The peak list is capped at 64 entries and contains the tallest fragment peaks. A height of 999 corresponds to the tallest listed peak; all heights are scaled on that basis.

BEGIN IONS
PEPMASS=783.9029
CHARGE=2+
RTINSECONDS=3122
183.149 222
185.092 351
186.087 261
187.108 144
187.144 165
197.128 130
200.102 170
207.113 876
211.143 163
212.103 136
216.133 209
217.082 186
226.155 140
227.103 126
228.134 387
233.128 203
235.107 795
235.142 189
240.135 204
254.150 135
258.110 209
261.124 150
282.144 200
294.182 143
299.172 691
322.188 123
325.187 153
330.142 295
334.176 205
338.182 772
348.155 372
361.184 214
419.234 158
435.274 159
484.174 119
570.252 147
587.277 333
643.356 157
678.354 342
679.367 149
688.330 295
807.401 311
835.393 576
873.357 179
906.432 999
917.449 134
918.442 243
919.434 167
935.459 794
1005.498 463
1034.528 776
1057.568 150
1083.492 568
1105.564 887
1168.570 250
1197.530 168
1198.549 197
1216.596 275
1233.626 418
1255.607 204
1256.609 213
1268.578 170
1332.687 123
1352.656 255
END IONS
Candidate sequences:
* AYVQAVQENEIFR - very strong
Molecular formula: C70H107N19O22
Monoisotopic mass: 1565.7838 Da
Error: +4.7 ppm
Bond coverage: 9 of 12
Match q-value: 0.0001
Fragment ions: 322.188 -> y2 +FR, 435.274 -> y3 +I, 678.354 -> y5 +NE, 807.401 -> y6 +E, 935.459 -> y7 +Q, 1034.528 -> y8 +V, 1105.564 -> y9 +A, 1233.626 -> y10 +Q, 1332.687 -> y11 +V, 235.107 -> b2 +AY, 334.176 -> b3 +V, 917.449 -> y7-H2O, 918.442 -> y7-NH3, 1216.596 -> y10-NH3, 207.113 -> a2, 299.172 -> VQA internal

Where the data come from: The proteins underwent trypsin digestion. Mass spectrometer: Q Exactive. Fragmentation method: HCD.